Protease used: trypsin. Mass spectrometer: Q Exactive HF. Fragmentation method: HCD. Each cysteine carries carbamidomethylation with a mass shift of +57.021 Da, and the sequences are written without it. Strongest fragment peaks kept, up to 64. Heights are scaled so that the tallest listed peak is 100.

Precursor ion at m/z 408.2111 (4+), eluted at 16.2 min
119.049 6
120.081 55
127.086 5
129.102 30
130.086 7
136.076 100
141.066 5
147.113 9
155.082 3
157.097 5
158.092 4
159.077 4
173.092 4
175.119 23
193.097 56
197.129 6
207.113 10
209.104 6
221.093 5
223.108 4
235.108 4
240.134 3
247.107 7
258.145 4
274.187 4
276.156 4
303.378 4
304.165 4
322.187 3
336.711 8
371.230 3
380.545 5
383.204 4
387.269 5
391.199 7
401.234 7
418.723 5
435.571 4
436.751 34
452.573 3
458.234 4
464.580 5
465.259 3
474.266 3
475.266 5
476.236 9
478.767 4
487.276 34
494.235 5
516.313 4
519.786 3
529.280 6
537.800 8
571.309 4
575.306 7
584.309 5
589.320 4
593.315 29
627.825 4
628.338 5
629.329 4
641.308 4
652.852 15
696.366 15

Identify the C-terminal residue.
R, that is, arginine.

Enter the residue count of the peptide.
Residue count: 14.

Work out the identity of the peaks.
- 175.119: y1 +R
- 274.187: y2 +V
- 387.269: y3 +I
- 516.313: y4 +E
- 336.711: y5(2+) +R
- 401.234: y6(2+) +E
- 436.751: y7(2+) +A
- 487.276: y8(2+) +T
- 537.800: y9(2+) +T
- 221.093: b2 +GY
- 158.092: y1-NH3
- 478.767: y8-NH3(2+)
- 529.280: y9-NH3(2+)
- 652.852: y11-H2O(2+)
- 696.366: y12-H2O(2+)
- 193.097: a2
- 155.082: int TA-H2O
- 173.092: int TA
- 207.113: int SF-CO
- 235.108: int SF
- 458.234: int TAER
- 120.081: immonium F
- 136.076: immonium Y

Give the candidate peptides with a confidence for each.
1) GYSFTTTAEREIVR (confidence 0.99)

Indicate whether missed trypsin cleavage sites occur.
The sequence shows 1: after R10.